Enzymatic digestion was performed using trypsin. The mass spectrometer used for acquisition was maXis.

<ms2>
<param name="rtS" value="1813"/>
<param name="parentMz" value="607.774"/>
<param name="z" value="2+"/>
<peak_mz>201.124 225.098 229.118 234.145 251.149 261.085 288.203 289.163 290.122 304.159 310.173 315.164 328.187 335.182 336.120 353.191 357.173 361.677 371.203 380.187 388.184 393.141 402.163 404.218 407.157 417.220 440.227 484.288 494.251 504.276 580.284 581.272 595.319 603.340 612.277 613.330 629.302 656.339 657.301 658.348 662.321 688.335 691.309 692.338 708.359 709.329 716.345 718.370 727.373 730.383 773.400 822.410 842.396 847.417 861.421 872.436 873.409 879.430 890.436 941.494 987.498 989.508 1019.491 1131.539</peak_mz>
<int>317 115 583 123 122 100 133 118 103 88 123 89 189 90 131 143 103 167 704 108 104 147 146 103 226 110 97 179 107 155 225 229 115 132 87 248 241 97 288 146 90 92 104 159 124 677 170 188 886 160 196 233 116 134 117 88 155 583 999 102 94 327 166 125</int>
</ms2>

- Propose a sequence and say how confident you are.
  DGYGIEYQNR (secure, 99%)

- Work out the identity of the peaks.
  289.16 y2
417.22 y3
580.28 y4
709.33 y5
822.41 y6
879.43 y7
336.12 b3
393.14 b4
691.31 y5-H2O
861.42 y7-H2O

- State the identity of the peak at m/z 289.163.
  The ion y2 gives the peak at m/z 289.163; it corresponds to the last 2 residues (NR), charge 1+.

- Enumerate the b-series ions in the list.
  b3 and b4.

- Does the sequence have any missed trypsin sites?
  Missed cleavages: none.

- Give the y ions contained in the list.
  y2, y3, y4, y5, y6 and y7.